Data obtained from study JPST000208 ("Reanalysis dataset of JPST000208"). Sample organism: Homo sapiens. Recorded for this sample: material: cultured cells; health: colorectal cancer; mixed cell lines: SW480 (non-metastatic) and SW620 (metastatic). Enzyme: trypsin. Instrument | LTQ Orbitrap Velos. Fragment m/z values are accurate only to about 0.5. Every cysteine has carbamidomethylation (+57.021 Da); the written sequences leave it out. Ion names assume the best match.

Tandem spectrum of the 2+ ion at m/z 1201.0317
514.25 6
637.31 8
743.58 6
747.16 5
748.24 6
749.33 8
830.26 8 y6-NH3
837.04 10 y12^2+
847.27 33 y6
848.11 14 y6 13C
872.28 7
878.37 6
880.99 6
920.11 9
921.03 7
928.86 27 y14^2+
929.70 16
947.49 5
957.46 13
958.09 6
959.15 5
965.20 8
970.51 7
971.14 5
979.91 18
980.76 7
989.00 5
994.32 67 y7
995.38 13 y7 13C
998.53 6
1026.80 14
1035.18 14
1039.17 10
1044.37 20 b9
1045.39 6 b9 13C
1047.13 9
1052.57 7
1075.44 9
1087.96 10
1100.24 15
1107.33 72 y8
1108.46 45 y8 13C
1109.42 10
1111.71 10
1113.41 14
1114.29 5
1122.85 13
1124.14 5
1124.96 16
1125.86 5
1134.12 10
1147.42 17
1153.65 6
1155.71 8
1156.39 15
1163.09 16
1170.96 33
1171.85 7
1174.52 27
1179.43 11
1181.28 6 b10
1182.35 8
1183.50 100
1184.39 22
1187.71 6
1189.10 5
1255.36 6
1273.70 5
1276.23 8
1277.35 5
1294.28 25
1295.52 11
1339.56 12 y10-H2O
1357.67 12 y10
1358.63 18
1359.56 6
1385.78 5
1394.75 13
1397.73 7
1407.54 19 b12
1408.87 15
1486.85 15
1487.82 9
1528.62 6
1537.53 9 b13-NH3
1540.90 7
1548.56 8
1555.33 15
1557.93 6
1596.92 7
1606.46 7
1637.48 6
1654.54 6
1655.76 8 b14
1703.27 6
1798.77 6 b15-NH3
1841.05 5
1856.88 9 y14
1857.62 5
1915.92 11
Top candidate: GQEETPSWEHILFTCCHNR (confident)
PTMs: only the fixed ones
Formula: C102H149N31O33S2
Theoretical neutral mass: 2400.0375 Da
Precursor error: +4.7 ppm
Explained intensity: 31%
Backbone bonds with an ion: 8 of 18
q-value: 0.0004
Source protein: 5'(3')-deoxyribonucleotidase, cytosolic type (NT5C, Q8TCD5)
Measured neutral mass: 2400.049 Da